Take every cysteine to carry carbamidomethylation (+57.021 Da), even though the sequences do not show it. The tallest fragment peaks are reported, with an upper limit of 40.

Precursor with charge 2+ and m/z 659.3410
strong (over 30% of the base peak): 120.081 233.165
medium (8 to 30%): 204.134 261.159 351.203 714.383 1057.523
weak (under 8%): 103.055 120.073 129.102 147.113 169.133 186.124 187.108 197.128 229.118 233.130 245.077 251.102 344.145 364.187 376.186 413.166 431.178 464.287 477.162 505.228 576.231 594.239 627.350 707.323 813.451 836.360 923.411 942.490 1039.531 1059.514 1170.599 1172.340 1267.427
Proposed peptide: FLDEVSYLFGK [0.99]
Modified residues: none; Precursor error: +1.7 ppm; Bonds covered: 10 of 10; Precursor neutral mass: 1316.667 Da; Residues the ladder does not order: none
What each peak is: 147.113: y1, 204.134: y2, 351.203: y3, 464.287: y4, 627.350: y5, 714.383: y6, 813.451: y7, 942.490: y8, 1057.523: y9, 1170.599: y10, 261.159: b2, 376.186: b3, 505.228: b4, 129.102: y1-H2O, 186.124: y2-H2O, 187.108: y2-NH3, 233.165: a2, 229.118: int LD, 245.077: int DE, 251.102: int SY, 344.145: int DEV, 364.187: int SYL, 431.178: int DEVS, 120.081: immonium F

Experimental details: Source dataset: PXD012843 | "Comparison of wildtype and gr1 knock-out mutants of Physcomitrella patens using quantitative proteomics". The sample under study is from Physcomitrium patens. Recorded for this sample: material: protonema; treatment: low light; mixed genotypes: wild type background (plastid roGFP2 sensor line) and gr1 knockout. The protease here was trypsin. Fragment spectra were generated by HCD and measured on Q Exactive.